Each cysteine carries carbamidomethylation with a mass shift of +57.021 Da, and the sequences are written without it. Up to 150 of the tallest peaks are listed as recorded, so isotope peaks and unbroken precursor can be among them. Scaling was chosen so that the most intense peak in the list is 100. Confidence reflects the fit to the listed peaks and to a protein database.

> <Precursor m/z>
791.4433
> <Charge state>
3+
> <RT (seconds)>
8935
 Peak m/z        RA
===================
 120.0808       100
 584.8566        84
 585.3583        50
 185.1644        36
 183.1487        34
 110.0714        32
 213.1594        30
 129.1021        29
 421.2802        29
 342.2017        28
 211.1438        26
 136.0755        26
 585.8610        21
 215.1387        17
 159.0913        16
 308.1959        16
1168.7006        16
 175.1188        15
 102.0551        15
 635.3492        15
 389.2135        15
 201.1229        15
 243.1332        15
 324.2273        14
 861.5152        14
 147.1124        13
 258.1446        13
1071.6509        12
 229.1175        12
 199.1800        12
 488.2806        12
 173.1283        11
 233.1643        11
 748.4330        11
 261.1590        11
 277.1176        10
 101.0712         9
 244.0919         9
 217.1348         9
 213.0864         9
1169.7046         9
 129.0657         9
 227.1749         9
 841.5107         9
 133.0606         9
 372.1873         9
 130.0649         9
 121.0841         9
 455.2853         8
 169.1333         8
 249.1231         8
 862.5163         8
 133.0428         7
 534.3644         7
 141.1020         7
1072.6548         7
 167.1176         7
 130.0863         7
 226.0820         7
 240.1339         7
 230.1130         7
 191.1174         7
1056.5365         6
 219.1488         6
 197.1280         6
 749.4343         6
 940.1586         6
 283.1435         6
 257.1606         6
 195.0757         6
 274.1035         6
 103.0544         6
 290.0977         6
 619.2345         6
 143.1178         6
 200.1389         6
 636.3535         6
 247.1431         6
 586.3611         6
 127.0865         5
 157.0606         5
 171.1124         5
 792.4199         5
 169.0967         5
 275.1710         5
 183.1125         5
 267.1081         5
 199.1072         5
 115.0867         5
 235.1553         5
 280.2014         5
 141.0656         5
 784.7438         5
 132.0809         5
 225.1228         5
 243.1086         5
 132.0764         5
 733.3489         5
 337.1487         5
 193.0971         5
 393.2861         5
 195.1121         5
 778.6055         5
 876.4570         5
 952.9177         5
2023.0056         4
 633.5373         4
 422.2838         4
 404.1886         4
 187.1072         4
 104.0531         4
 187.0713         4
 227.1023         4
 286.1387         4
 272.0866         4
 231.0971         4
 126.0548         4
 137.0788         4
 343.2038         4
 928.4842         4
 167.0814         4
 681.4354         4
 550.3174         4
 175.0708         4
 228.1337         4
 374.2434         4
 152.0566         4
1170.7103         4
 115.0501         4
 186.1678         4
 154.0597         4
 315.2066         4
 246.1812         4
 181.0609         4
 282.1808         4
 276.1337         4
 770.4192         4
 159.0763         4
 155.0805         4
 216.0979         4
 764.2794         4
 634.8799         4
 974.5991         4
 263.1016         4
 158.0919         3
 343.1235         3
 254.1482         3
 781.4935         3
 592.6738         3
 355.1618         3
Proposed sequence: LVELISSDAFEPPIIIFVNQK
Confidence: confident, 99%
Other possibilities: -
Modifications: none; Calculated monoisotopic mass: 2371.3039 Da; Share of listed intensity explained: 50%; Bonds covered: 13 of 20; Order taken from the database: L1-V2, I5-E11
Fragment annotation:
  101.0712 immonium Q
  102.0551 immonium E
  120.0808 immonium F
  121.0841 immonium F iso1
  129.1021 y1-H2O
  130.0863 y1-NH3
  147.1124 y1
  185.1644 a2
  186.1678 a2 iso1
  195.1121 y3++
  213.1594 b2
  257.1606 y2-H2O
  258.1446 y2-NH3
  272.0866 int SSD-H2O
  274.1035 int SDA
  275.1710 y2
  290.0977 int SSD
  308.1959 int PPI
  324.2273 int PII
  342.2017 b3
  343.2038 b3 iso1
  372.1873 y3-NH3
  374.2434 int IIF
  389.2135 y3
  421.2802 int PPII
  422.2838 int PPII iso1
  455.2853 b4
  488.2806 y4
  534.3644 int PPIII
  584.8566 y10++
  585.3583 y10++ iso1
  585.8610 y10++ iso2
  586.3611 y10++ iso3
  635.3492 y5
  636.3535 y5 iso1
  681.4354 int PPIIIF
  748.4330 y6
  749.4343 y6 iso1
  861.5152 y7
  862.5163 y7 iso1
  974.5991 y8
  1071.6509 y9
  1072.6548 y9 iso1
  1168.7006 y10
  1169.7046 y10 iso1
  1170.7103 y10 iso2

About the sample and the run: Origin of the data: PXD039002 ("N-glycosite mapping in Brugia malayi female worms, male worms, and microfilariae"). Organism of origin: Brugia malayi. The sample was digested using trypsin. Acquisition details: instrument Q Exactive, fragmentation HCD.